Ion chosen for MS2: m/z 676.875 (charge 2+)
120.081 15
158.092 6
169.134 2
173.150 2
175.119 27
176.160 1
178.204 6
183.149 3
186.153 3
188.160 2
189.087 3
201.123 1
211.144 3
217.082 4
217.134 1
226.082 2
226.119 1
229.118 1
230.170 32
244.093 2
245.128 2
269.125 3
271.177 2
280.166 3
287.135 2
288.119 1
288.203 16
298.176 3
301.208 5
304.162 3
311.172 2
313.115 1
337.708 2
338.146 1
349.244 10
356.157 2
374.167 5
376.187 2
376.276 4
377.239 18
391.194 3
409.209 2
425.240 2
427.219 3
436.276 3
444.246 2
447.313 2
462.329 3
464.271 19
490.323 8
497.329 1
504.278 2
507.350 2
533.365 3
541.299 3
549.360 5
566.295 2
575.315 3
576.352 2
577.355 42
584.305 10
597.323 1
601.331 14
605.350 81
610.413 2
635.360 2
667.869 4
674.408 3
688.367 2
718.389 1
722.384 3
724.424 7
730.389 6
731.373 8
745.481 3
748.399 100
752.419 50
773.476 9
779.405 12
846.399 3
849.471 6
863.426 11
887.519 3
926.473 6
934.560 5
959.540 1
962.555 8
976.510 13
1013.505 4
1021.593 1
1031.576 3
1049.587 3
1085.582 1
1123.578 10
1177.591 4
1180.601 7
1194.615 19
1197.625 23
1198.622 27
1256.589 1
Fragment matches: {"175.119": "y1+", "304.162": "y2+", "391.194": "y3+", "504.278": "y4+", "601.331": "y5+", "748.399": "y6+", "863.426": "y7+", "976.510": "y8+", "377.239": "b1+", "490.323": "b2+", "605.350": "b3+", "752.419": "b4+", "849.471": "b5+", "962.555": "b6+", "1049.587": "b7+", "158.092": "y1-NH3+", "287.135": "y2-NH3+", "374.167": "y3-NH3+", "584.305": "y5-NH3+", "730.389": "y6-H2O+", "731.373": "y6-NH3+", "846.399": "y7-NH3+", "1031.576": "b7-H2O+", "349.244": "a1+", "462.329": "a2+", "577.355": "a3+", "724.424": "a4+", "934.560": "a6+", "1021.593": "a7+", "667.869": "p-H2O++", "183.149": "int. PL-CO", "189.087": "int. SE-CO", "201.123": "int. LS", "211.144": "int. PL", "217.082": "int. SE", "217.134": "int. FP-CO", "229.118": "int. LD", "245.128": "int. FP", "280.166": "int. PLS-H2O", "298.176": "int. PLS", "376.187": "int. LDF", "427.219": "int. PLSE", "120.081": "F immonium", "230.170": "tag ion"}
Likeliest peptide: [TMT6plex]-FLDFPLSER, secure, 99%
Matched intensity: 68%
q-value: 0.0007
Source protein: Liver carboxylesterase 1 (Ces1, Q8VCC2)
Protein positions: 361-369
Precursor neutral mass: 1351.735 Da
Order not shown by the fragments: none

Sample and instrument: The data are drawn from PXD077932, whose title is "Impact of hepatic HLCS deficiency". In terms of species, the sample is from Mus musculus. Experimental condition: run type: fraction series; material: liver; genotype: Hlcs floxed; time: 24 h fasted; tmt mix: eGFP-injected control and iCre-injected Hlcs liver knockout; fraction: 9. The proteins underwent trypsin digestion. Which instrument and fragmentation? Orbitrap Fusion Lumos and HCD.